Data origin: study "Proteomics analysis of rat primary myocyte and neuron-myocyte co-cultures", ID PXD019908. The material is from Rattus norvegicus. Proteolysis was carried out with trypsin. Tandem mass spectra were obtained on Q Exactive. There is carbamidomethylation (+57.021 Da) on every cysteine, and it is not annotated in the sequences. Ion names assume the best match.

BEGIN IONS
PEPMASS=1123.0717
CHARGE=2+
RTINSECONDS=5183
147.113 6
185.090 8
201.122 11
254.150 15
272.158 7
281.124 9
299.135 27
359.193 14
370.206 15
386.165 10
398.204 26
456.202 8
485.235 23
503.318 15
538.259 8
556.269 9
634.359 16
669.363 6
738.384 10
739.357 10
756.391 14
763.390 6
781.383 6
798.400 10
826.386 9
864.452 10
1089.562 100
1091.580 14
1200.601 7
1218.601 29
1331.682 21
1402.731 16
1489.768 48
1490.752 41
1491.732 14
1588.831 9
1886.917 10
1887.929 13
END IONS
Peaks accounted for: 147.11 y1; 503.32 y5; 634.36 y6; 763.39 y7; 864.45 y8; 1089.56 y10; 1218.60 y11; 1331.68 y12; 1402.73 y13; 1489.77 y14; 1588.83 y15; 272.16 b3; 359.19 b4; 756.39 b8; 1886.92 b19; 1200.60 y11-18; 254.15 b3-18; 738.38 b8-18; 739.36 b8-17; 826.39 b9-17; 185.09 internal SP; 201.12 internal SI; 281.12 internal PSN-18; 299.14 internal PSN; 386.17 internal SPSN; 398.20 internal PSNV; 485.24 internal PSNVS; 556.27 internal PSNVSA; 1887.93 b19 13C
Proposed sequence: ASISPSNVSALEPQTEMGSIVK 99%
Modified residues: none
Molecular formula: C95H161N25O35S
Calculated monoisotopic mass: 2244.1308 Da
Matched intensity: 81%
Observed mass: 2244.129 Da